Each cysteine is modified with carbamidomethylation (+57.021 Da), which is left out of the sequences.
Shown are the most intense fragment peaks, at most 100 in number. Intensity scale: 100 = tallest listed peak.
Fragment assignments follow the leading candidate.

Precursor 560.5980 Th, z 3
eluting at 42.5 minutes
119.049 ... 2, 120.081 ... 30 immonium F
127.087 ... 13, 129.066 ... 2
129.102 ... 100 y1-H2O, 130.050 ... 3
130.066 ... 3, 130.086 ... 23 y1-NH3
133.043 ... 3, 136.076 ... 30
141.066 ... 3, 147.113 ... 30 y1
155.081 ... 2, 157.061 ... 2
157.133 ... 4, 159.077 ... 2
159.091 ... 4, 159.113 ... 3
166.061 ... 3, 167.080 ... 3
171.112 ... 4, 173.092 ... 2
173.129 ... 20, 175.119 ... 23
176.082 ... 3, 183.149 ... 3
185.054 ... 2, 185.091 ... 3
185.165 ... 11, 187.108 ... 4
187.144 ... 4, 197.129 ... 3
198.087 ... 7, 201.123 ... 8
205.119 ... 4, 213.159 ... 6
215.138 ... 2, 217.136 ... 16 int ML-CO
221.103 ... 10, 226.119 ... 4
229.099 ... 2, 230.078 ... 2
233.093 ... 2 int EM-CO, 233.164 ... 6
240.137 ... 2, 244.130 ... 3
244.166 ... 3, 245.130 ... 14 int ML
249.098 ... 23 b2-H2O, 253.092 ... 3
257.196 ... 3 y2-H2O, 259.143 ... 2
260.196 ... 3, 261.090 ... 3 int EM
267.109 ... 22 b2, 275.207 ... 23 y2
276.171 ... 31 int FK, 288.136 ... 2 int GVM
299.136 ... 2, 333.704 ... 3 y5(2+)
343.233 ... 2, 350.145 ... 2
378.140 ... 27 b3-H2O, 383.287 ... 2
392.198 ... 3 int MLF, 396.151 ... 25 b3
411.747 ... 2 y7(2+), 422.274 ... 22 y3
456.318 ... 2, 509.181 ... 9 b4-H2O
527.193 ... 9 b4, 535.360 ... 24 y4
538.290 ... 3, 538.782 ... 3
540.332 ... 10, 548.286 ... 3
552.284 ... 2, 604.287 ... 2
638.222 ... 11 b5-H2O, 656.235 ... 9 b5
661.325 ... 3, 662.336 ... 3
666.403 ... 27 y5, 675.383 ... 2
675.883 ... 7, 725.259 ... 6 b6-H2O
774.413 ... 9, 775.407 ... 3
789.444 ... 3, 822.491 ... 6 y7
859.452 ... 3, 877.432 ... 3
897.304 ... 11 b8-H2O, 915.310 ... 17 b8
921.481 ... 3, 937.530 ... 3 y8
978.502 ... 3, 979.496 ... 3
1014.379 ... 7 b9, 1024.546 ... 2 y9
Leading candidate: EHEMESDGVMLFKK - high, 99%
Modifications: none; Monoisotopic mass: 1678.7695 Da; Error: +1.6 ppm; Share of listed intensity explained: 64%; Cleavages seen: 12 of 13; From protein: Protein disulfide-isomerase (DPMN_032325, A0A9D4M3R1); Residues: 192-205; Precursor neutral mass: 1678.772 Da; Stretches of unproven order: E1-H2

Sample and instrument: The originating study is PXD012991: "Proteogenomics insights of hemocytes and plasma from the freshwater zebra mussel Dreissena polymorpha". Sample from Dreissena polymorpha. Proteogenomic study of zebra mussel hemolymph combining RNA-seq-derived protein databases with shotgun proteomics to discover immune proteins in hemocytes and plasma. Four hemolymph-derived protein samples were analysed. Protease for the digest: trypsin. Instrument for these spectra: Q Exactive.